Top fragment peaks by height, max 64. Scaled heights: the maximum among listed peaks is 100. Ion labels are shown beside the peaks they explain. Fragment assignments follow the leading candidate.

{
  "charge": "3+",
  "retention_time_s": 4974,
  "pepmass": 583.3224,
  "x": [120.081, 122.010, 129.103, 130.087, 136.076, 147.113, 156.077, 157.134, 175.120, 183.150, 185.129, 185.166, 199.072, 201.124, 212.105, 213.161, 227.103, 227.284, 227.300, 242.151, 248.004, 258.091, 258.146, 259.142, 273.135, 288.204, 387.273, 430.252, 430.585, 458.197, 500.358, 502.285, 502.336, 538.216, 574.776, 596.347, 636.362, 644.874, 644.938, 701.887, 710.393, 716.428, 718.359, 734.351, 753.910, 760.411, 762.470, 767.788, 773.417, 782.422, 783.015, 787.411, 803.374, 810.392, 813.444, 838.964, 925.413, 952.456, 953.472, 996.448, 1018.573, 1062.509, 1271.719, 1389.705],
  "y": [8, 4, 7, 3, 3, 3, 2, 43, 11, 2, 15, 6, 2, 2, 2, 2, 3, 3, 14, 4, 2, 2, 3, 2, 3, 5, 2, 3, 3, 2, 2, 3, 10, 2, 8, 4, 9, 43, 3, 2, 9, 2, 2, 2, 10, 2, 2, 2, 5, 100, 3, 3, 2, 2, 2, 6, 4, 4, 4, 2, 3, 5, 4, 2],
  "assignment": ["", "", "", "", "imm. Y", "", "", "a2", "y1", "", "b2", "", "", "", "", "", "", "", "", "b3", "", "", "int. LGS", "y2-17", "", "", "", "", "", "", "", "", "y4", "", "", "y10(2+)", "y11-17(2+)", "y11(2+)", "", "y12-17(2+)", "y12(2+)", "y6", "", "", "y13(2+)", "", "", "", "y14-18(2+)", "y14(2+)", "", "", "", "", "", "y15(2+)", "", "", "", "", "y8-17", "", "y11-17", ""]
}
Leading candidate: ALGSMPGVYRVDLLTR - near certain
Mods: none
Formula: C77H130N22O22S
Theoretical neutral mass: 1746.9451 Da
Error: +0.2 ppm
Matched intensity: 67%
Bond coverage: 9 of 15
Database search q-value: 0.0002
Measured neutral mass: 1746.945 Da

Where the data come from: Sample source (organism): Arabidopsis thaliana. Seedlings in ½ MS or nitrogen-free ½ MS overnight, 50 µM biotin 1 h; streptavidin pull-down, on-bead trypsin digestion; nanoLC C18 120 min gradient, Orbitrap Exploris 480 DDA with FAIMS (CV −45/−60/−75 V). Experimental condition: strain: Col-0; material: seedlings, 7-day-old; extract: streptavidin pull-down of biotinylated proteins, on-bead trypsin digest. Protease for the digest: trypsin. The instrument in this experiment was Orbitrap Exploris 480; ions were fragmented by HCD.